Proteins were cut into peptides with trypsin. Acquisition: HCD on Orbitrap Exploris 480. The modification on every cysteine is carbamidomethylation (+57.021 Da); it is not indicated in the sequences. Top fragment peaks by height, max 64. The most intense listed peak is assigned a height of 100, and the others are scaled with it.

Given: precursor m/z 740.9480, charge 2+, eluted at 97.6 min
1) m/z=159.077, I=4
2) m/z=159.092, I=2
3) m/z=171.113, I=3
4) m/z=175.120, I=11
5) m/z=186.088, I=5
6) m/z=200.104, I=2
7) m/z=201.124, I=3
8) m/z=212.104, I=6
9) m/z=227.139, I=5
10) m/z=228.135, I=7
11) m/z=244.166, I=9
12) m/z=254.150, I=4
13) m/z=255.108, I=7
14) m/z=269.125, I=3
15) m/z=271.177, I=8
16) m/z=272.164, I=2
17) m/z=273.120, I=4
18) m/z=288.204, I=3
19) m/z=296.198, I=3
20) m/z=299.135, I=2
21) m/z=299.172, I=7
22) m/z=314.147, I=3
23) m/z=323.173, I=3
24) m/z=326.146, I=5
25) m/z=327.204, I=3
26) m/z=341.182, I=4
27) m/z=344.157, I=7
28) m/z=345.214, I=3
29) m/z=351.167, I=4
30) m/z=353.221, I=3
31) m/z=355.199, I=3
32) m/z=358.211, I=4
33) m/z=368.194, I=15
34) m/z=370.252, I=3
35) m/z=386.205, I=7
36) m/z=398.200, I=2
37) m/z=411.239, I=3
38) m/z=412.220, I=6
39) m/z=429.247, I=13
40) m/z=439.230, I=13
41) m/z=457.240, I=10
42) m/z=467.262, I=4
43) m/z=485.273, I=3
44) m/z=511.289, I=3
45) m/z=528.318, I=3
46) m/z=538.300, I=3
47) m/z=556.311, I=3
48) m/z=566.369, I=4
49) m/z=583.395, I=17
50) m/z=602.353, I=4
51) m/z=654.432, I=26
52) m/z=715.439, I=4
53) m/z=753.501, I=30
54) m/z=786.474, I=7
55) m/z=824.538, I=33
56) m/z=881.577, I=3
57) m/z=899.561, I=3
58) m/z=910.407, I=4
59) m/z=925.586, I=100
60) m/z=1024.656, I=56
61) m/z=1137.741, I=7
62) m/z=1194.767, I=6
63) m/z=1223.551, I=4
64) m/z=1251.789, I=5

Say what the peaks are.
175.12 (y1+); 288.20 (y2+); 583.40 (y5+); 654.43 (y6+); 753.50 (y7+); 824.54 (y8+); 925.59 (y9+); 1024.66 (y10+); 1137.74 (y11+); 1194.77 (y12+); 1251.79 (y13+); 159.08 (b2+); 344.16 (b5+); 457.24 (b6+); 556.31 (b7+); 271.18 (y2-NH3+); 566.37 (y5-NH3+); 212.10 (b3-H2O+); 269.13 (b4-H2O+); 326.15 (b5-H2O+); 439.23 (b6-H2O+); 538.30 (b7-H2O+); 429.25 (a6+); 528.32 (a7+); 171.11 (int. GL); 186.09 (int. AGG); 201.12 (int. VT); 228.14 (int. GGL); 254.15 (int. VTA-H2O); 272.16 (int. VTA); 273.12 (int. SAGG); 296.20 (int. PVV); 299.17 (int. AGGL); 327.20 (int. GGLV)

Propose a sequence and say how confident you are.
ASAGGLVTAVAPVVIR (99%)

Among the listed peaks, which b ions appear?
b2, b5, b6 and b7.

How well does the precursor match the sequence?
That is an error of +2.8 ppm, since the calculated m/z is 740.9459.